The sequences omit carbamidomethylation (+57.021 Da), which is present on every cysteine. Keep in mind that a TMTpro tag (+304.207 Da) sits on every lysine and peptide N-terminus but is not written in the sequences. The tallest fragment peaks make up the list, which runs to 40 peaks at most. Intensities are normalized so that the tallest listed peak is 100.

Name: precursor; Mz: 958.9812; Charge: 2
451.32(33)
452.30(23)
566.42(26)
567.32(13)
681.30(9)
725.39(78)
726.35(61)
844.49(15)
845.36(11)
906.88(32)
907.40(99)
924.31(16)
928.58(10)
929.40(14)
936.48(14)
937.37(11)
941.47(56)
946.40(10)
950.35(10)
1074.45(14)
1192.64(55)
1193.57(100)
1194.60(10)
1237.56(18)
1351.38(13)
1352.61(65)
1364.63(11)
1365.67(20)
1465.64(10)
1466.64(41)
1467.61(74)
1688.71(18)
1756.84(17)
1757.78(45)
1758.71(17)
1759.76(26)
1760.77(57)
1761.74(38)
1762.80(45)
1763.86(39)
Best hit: FTGDGYQYDDK - 99%
Calculated mass: 1915.9449 Da | Matched intensity: 25% | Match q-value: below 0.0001 | Taxon: Streptomyces formicae | Precursor neutral mass: 1915.948 Da | Residues whose order the peaks leave open: G3-D4, G5-Q7
Marked peaks:
b4: 725.39
y7: 1192.64
b10: 1466.64
y1: 451.32
y2: 566.42
b1: 452.30
y4: 844.49
y2 13C: 567.32
y9: 1364.63
y10: 1465.64
y3: 681.30

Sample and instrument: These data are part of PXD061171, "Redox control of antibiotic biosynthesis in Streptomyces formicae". Sample from Streptomyces formicae. Protein digestion was performed with trypsin. The fragmentation method was CID, and the measurements were made on Orbitrap Eclipse. Fragments were measured at unit resolution, so match them within 0.5 m/z.